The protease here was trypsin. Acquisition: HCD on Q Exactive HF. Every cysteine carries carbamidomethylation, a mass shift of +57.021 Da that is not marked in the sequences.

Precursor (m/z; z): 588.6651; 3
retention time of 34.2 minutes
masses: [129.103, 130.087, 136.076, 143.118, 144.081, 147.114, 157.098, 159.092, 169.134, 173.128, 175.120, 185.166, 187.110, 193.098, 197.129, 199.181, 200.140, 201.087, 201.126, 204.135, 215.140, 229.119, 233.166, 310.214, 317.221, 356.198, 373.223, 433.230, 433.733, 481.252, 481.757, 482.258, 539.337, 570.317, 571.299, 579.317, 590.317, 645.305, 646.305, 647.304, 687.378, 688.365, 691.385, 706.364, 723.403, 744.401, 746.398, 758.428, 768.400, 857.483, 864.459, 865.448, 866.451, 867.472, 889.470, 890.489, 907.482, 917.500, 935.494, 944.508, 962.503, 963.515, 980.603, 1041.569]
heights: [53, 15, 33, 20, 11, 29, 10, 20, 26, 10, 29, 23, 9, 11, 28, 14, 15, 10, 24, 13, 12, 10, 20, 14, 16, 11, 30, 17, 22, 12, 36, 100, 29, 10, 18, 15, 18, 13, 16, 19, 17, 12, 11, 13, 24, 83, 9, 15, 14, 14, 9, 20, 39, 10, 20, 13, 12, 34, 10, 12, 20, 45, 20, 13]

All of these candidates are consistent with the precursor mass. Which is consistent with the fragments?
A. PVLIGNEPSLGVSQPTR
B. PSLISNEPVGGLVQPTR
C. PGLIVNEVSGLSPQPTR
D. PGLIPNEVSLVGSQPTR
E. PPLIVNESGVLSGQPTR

Result: A, PVLIGNEPSLGVSQPTR. The b and y ions that match come to 11 for A, 2 for B, 4 for C, 6 for D and 5 for E.

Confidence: firm, 99%
Ions assigned:
a2 169.13
y1 175.12
b2 197.13
b3 310.21
y3-NH3 356.20
y3 373.22
y6 687.38
b7 723.40
y7 744.40
y8 857.48
b9-H2O 889.47
b9 907.48
y9 944.51
y10 1041.57